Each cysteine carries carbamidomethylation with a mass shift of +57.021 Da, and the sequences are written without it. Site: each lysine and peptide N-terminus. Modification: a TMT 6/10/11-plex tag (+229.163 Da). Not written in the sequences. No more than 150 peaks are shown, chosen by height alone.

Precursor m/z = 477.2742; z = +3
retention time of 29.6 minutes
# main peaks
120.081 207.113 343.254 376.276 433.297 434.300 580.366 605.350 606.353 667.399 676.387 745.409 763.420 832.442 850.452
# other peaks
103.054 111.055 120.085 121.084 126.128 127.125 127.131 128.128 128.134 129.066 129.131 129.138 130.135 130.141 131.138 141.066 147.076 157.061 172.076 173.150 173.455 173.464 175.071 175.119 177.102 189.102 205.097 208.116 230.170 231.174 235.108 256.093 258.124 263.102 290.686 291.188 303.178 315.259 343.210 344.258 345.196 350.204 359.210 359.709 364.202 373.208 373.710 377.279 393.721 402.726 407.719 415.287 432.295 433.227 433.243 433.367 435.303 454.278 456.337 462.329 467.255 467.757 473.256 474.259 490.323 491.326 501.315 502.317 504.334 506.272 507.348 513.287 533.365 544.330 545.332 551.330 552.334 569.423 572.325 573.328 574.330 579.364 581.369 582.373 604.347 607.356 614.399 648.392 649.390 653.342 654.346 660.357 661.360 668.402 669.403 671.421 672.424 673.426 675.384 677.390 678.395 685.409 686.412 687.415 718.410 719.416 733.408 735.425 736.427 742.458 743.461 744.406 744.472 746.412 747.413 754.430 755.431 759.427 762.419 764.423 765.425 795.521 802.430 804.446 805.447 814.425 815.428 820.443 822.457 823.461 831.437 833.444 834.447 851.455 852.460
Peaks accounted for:
mz,ion
376.276,y1
433.297,y2
580.366,y3
290.686,y3++
667.399,y4
754.430,y5
343.254,b1
490.323,b2
605.350,b3
676.387,b4
763.420,b5
850.452,b6
415.287,y2-H2O
649.390,y4-H2O
745.409,b5-H2O
832.442,b6-H2O
315.259,a1
462.329,a2
648.392,a4
735.425,a5
822.457,a6
147.076,internal SS-CO
157.061,internal SS-H2O
175.071,internal SS
177.102,internal FG-CO
205.097,internal FG
207.113,internal SF-CO
235.108,internal SF
263.102,internal FD
120.081,imm(F)
230.170,tag ion
126.128,reporter ion
127.125,reporter ion
127.131,reporter ion
128.128,reporter ion
128.134,reporter ion
129.131,reporter ion
129.138,reporter ion
130.135,reporter ion
130.141,reporter ion
131.138,reporter ion
121.084,imm(F) isotope
208.116,internal SF-CO isotope
231.174,tag ion isotope
291.188,y3++ isotope
344.258,b1 isotope
377.279,y1 isotope
434.300,y2 isotope
435.303,y2 2nd isotope
491.326,b2 isotope
581.369,y3 isotope
582.373,y3 2nd isotope
606.353,b3 isotope
607.356,b3 2nd isotope
668.402,y4 isotope
669.403,y4 2nd isotope
677.390,b4 isotope
678.395,b4 2nd isotope
736.427,a5 isotope
746.412,b5-H2O isotope
747.413,b5-H2O 2nd isotope
755.431,y5 isotope
764.423,b5 isotope
765.425,b5 2nd isotope
823.461,a6 isotope
833.444,b6-H2O isotope
834.447,b6-H2O 2nd isotope
851.455,b6 isotope
852.460,b6 2nd isotope
Proposed peptide: LFDASSFGK
Probability correct: 0.99
Modifications: only the fixed ones
Formula: C61[13C]8H106N12[15N]2O18
Precursor mass error: -0.8 ppm
Backbone bonds with an ion: 8 of 8
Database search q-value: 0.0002
Source protein: ADP/ATP translocase 4 (SLC25A31, Q9H0C2)
Location: 14-22
Protein's organism: Homo sapiens
Residues whose order the peaks leave open: none
Apparently also in the isolation window: DAGVIAGLNVLR, 3+, precursor 476.29. Ions: y1 175.119, b3 473.256, y4 501.315, b4 572.325, y5 614.399, y6 671.421, b5 685.409, y7 742.458

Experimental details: The sample was sourced from Homo sapiens. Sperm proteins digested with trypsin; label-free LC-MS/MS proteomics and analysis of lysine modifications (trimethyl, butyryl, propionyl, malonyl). Sample details: material: sperm from semen; clinical group: normal. Digested with trypsin. The spectra come from Orbitrap Fusion, and fragmentation was by HCD.